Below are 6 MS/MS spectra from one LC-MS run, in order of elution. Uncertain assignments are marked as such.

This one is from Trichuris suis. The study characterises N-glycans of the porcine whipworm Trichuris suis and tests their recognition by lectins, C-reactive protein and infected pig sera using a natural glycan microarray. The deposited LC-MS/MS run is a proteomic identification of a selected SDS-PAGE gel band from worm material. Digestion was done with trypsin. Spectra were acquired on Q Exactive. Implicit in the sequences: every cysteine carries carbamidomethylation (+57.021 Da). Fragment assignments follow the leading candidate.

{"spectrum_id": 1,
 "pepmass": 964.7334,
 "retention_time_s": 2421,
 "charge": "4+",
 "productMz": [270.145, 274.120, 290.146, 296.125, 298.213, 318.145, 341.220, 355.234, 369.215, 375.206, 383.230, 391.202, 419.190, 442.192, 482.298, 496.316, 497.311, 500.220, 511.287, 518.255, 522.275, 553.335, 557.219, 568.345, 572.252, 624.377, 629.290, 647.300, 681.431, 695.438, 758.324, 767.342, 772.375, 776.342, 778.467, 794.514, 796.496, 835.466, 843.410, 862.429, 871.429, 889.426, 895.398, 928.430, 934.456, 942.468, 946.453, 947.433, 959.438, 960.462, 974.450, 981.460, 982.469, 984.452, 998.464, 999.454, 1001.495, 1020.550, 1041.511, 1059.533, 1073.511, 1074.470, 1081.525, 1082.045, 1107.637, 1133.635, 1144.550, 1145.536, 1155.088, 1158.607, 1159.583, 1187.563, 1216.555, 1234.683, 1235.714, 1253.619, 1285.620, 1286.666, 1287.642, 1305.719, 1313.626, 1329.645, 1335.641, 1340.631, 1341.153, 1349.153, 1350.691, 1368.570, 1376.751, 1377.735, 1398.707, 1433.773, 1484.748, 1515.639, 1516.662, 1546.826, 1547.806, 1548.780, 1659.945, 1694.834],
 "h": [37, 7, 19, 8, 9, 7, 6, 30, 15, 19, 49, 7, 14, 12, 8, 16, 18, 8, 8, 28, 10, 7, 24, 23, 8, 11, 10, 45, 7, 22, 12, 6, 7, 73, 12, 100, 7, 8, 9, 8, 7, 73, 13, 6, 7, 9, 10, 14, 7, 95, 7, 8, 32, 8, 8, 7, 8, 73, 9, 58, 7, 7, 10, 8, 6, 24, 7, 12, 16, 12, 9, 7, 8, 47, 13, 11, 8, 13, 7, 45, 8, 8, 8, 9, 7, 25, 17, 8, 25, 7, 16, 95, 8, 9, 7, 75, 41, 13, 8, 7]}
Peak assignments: 290.146: y(2) | 419.190: y(3) | 518.255: y(4) | 647.300: y(5) | 776.342: y(6) | 889.426: y(7) | 960.462: y(8) | 1059.533: y(9) | 1158.607: y(10) | 1286.666: y(12) | 1187.563: y(21)²⁺ | 298.213: b(3) | 695.438: b(7) | 794.514: b(8) | 1107.637: b(11) | 1235.714: b(12) | 862.429: b(16)²⁺ | 1081.525: b(20)²⁺ | 1155.088: b(21)²⁺ | 1313.626: b(24)²⁺ | 1349.153: b(25)²⁺ | 1398.707: b(26)²⁺ | 629.290: y(5)-H2O | 758.324: y(6)-H2O | 871.429: y(7)-H2O | 942.468: y(8)-H2O | 1041.511: y(9)-H2O | 1340.631: b(25)-NH3²⁺ | 270.145: int. PTA | 318.145: int. PYG | 341.220: int. AVVA | 369.215: int. PTAV | 442.192: int. PSEQ | 557.219: int. PSEQD
Shortlist:
1. LIAKPTAVPSEQDMNQMGLHFPYGAVVALEEVEDR as its M+1 isotope (high)
PTMs: none | Matched intensity: 44% | Bond coverage: 20 of 34 | Measured neutral mass: 3854.904 Da (M+1 peak)

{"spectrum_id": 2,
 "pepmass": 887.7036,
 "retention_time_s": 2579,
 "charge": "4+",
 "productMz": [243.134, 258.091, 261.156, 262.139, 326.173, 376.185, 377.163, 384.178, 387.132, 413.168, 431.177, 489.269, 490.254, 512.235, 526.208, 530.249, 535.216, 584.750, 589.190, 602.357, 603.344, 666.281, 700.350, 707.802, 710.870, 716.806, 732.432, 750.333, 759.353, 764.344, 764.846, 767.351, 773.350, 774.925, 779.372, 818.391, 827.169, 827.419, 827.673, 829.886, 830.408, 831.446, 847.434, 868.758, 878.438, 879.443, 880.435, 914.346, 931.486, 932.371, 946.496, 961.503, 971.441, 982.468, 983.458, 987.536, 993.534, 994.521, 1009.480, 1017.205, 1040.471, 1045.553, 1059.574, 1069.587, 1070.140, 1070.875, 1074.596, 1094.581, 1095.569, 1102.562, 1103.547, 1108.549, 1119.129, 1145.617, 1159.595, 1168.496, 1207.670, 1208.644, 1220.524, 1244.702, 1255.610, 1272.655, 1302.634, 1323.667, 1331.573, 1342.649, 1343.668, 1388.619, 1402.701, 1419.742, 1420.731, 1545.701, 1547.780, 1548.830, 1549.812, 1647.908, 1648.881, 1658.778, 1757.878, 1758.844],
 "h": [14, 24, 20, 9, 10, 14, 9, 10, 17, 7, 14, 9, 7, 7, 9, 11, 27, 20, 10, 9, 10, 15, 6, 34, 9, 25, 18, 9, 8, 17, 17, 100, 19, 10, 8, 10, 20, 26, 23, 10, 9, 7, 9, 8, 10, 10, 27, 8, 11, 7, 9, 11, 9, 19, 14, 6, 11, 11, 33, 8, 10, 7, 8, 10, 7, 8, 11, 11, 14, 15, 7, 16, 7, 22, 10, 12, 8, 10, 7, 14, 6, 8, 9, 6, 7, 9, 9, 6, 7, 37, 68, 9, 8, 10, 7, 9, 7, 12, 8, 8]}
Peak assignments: 262.139: y(2) | 377.163: y(3) | 490.254: y(4) | 603.344: y(5) | 831.446: y(7) | 994.521: y(8) | 1095.569: y(9) | 1208.644: y(10) | 1323.667: y(11) | 1420.731: y(12) | 710.870: y(12)²⁺ | 1548.830: y(13) | 774.925: y(13)²⁺ | 1647.908: y(14) | 1069.587: y(18)²⁺ | 1119.129: y(19)²⁺ | 1102.562: y(28)³⁺ | 827.169: y(28)⁴⁺ | 243.134: b(2) | 1402.701: y(12)-H2O | 827.419: y(28)⁴⁺+i | 827.673: y(28)⁴⁺+2i
Shortlist:
1. EIPCESDELTHVYTLIVKPDLTYEVLIDN[+0.9840]K (very low)
Measured neutral mass: 3546.785 Da

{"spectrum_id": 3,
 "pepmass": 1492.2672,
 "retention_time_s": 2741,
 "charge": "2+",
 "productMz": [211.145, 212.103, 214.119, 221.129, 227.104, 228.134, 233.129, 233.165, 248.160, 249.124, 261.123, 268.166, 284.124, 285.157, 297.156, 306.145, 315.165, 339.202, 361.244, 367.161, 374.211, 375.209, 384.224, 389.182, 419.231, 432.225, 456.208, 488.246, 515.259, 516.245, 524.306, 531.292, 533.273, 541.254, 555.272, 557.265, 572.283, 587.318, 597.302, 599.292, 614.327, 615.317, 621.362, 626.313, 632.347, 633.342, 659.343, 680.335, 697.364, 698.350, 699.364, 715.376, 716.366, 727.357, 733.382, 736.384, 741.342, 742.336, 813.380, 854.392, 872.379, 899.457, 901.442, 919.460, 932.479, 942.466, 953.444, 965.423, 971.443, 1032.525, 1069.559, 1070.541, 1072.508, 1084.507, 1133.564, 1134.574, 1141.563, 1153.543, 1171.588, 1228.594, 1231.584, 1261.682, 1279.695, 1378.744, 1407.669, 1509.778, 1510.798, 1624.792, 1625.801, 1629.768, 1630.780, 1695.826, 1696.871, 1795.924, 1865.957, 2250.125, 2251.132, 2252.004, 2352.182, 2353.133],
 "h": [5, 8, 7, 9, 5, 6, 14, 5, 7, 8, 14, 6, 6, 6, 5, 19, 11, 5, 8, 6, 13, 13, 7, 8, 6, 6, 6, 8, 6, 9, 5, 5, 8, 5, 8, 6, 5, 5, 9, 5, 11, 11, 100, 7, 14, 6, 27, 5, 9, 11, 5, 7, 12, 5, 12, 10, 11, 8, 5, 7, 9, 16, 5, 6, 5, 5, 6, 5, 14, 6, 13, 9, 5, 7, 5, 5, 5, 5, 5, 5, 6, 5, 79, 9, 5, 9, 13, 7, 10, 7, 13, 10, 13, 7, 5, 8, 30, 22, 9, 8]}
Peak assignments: 248.160: y(2) | 361.244: y(3) | 524.306: y(4) | 621.362: y(5) | 736.384: y(6) | 899.457: y(7) | 1069.559: y(9) | 1279.695: y(11) | 1378.744: y(12) | 1509.778: y(13) | 1865.957: y(17) | 2250.125: y(21) | 249.124: b(2) | 306.145: b(3) | 419.231: b(4) | 533.273: b(5) | 632.347: b(6) | 733.382: b(7) | 1261.682: y(11)-H2O | 515.259: b(5)-H2O | 516.245: b(5)-NH3 | 614.327: b(6)-H2O | 615.317: b(6)-NH3 | 715.376: b(7)-H2O | 716.366: b(7)-NH3 | 942.466: b(9)-NH3 | 221.129: a(2) | 211.145: int. PL | 214.119: int. NV | 227.104: int. PE | 228.134: int. LN | 233.129: int. PY-CO | 261.123: int. PY | 268.166: int. PLG | 284.124: int. PEG | 285.157: int. GLN | 297.156: int. NVT-H2O | 315.165: int. NVT | 384.224: int. GLNV | 432.225: int. FGLN | 456.208: int. PEGTA | 659.343: int. PLGIYD | 2251.132: y(21)+i
Shortlist:
1. TFGLNVTPEGTAVADMVPLGIYDPYLTK as its M+1 isotope (high)
PTMs: none | Matched intensity: 57% | Bond coverage: 17 of 27 | Measured neutral mass: 2982.520 Da (M+1 peak)

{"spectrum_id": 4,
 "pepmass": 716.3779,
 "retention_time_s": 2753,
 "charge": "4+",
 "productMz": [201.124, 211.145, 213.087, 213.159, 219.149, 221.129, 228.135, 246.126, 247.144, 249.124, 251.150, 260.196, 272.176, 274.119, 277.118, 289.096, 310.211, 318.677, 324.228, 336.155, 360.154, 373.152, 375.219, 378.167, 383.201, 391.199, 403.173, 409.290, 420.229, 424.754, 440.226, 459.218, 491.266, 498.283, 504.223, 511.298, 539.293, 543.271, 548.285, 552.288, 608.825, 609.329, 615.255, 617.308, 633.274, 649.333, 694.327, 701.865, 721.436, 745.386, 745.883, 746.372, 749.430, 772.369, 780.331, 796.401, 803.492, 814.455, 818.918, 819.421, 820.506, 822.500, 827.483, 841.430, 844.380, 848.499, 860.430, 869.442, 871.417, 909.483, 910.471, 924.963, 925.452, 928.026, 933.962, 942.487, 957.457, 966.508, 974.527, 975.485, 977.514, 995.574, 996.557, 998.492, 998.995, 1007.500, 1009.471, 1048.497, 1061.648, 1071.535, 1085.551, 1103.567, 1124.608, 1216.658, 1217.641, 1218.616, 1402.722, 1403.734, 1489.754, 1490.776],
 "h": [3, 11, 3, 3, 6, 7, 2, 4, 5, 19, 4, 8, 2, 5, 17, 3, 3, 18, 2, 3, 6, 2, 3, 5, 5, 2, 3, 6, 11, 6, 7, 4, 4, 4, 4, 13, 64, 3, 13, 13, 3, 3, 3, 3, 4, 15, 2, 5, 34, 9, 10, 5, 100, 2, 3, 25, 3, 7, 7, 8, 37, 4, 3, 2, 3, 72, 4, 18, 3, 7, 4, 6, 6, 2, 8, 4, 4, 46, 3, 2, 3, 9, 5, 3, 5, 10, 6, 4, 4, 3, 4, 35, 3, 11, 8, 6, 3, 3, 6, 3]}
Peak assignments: 260.196: y(2) | 420.229: y(3) | 491.266: y(4) | 548.285: y(5) | 649.333: y(6) | 796.401: y(7) | 909.483: y(8) | 966.508: y(9) | 1103.567: y(10) | 552.288: y(10)²⁺ | 1216.658: y(11) | 608.825: y(11)²⁺ | 1402.722: y(12) | 701.865: y(12)²⁺ | 1489.754: y(13) | 745.386: y(13)²⁺ | 818.918: y(14)²⁺ | 869.442: y(15)²⁺ | 933.962: y(16)²⁺ | 1007.500: y(17)²⁺ | 383.201: b(3) | 440.226: b(4) | 539.293: b(5) | 318.677: b(6)²⁺ | 749.430: b(7) | 375.219: b(7)²⁺ | 848.499: b(8) | 424.754: b(8)²⁺ | 995.574: b(9) | 498.283: b(9)²⁺ | 1124.608: b(10) | 1085.551: y(10)-H2O | 860.430: y(15)-H2O²⁺ | 924.963: y(16)-H2O²⁺ | 925.452: y(16)-NH3²⁺ | 998.492: y(17)-H2O²⁺ | 998.995: y(17)-NH3²⁺ | 511.298: a(5) | 721.436: a(7) | 820.506: a(8) | 211.145: int. PL | 213.159: int. LV | 219.149: int. VF-CO | 221.129: int. TF-CO | 246.126: int. SW-CO | 247.144: int. VF | 249.124: int. TF | 251.150: int. LH | 274.119: int. SW | 277.118: int. FE | 289.096: int. GAC | 310.211: int. VPL | 336.155: int. TFS | 360.154: int. FET-H2O | 378.167: int. FET | 609.329: y(11)²⁺+i | 745.883: y(13)²⁺+i | 819.421: y(14)²⁺+i | 1403.734: y(12)+i
Shortlist:
1. RPEGVPLVFETFSWLHGIFTGACLK as its M+1 isotope (high)
PTMs: only the fixed ones | Matched intensity: 84% | Bond coverage: 21 of 24 | Protein match: phosphoenolpyruvate carboxykinase (GTP) (M513_02015, A0A085MIT4) | Measured neutral mass: 2861.482 Da (M+1 peak)

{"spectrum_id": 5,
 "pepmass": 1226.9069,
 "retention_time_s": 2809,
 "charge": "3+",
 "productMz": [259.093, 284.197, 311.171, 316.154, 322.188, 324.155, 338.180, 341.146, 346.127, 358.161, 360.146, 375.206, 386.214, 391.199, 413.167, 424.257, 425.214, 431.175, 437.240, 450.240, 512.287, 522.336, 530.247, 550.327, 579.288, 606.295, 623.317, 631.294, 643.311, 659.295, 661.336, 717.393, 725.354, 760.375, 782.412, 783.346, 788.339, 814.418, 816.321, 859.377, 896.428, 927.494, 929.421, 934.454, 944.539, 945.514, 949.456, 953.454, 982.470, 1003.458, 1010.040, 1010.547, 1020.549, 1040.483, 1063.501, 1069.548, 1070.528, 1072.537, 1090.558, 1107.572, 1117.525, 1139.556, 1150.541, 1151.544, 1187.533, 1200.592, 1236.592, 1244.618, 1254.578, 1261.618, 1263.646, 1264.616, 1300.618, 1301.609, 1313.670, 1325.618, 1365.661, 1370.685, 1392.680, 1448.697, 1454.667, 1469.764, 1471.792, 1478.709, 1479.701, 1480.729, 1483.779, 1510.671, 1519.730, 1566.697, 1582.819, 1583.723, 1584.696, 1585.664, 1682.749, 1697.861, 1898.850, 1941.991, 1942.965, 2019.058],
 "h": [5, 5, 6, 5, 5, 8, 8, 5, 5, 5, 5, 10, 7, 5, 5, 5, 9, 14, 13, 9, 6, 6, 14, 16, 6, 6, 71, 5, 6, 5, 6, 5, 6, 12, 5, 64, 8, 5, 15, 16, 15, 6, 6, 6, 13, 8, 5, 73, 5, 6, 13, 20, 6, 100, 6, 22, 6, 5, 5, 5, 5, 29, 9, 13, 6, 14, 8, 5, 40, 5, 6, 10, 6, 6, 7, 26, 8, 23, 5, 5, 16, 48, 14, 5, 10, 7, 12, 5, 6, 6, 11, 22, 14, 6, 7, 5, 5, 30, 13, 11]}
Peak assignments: 338.180: y(2) | 425.214: y(3) | 623.317: y(5) | 783.346: y(6) | 896.428: y(7) | 953.454: y(8) | 1040.483: y(9) | 1139.556: y(10) | 1254.578: y(11) | 1325.618: y(12) | 1454.667: y(13) | 1583.723: y(14) | 1682.749: y(15) | 1898.850: y(17) | 284.197: b(3) | 717.393: b(7) | 1107.572: b(10) | 1365.661: b(12) | 606.295: y(5)-NH3 | 1566.697: y(14)-NH3 | 424.257: b(5)-H2O | 814.418: b(8)-NH3 | 927.494: b(9)-NH3 | 1090.558: b(10)-NH3 | 1448.697: b(13)-H2O | 1519.730: b(14)-H2O | 259.093: int. EE | 346.127: int. ESE | 358.161: int. EVE | 391.199: int. NLY | 431.175: int. EETA
Shortlist:
1. GILSAFQNLYEETALESEVEEADVSGLCPTSYR as its M+1 isotope (medium)
2. GILSAFQN[+0.9840]LYEETALESEVEEADVSGLCPTSYR (very low)
Measured neutral mass: 3677.699 Da (M+1 peak)

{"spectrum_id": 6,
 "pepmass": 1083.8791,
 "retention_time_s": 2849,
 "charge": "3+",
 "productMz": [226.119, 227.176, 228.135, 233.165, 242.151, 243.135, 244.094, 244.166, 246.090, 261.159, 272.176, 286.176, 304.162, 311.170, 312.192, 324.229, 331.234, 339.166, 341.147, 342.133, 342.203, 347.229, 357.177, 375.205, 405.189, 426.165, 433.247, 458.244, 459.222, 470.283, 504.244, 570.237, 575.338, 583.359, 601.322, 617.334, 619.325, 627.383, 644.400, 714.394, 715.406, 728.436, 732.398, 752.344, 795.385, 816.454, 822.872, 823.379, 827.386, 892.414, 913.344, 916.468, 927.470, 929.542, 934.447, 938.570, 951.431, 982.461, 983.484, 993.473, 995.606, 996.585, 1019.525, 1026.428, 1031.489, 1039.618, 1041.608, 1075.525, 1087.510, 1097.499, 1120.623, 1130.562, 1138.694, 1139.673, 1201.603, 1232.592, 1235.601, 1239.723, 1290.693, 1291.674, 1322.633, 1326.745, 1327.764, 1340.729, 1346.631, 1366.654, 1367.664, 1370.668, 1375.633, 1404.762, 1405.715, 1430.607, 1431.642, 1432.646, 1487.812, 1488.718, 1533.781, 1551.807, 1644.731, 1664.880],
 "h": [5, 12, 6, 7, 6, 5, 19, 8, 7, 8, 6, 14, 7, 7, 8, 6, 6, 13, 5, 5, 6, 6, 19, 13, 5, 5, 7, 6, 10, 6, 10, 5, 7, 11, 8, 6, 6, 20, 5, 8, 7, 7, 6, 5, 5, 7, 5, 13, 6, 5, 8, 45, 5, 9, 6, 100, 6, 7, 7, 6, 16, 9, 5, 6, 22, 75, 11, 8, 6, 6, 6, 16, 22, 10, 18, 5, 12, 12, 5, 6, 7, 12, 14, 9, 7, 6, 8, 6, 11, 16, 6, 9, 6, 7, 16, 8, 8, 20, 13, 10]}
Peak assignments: 304.162: y(2) | 627.383: y(5) | 728.436: y(6) | 938.570: y(8) | 1039.618: y(9) | 1138.694: y(10) | 1239.723: y(11) | 1326.745: y(12) | 286.176: b(3) | 433.247: b(4) | 619.325: b(5) | 732.398: b(6) | 1235.601: b(10) | 1366.654: b(11) | 1644.731: b(13) | 822.872: b(13)²⁺ | 601.322: b(5)-H2O | 714.394: b(6)-H2O | 312.192: int. TPL | 324.229: int. PII | 405.189: int. AFW | 426.165: int. YDF | 823.379: b(13)²⁺+i | 1367.664: b(11)+i
Shortlist:
1. TIAFWLMDKEMYDFMSTVTPLTPIIER as its M+1 isotope (high)
PTMs: none | Matched intensity: 36% | Bond coverage: 15 of 26 | Measured neutral mass: 3248.615 Da (M+1 peak)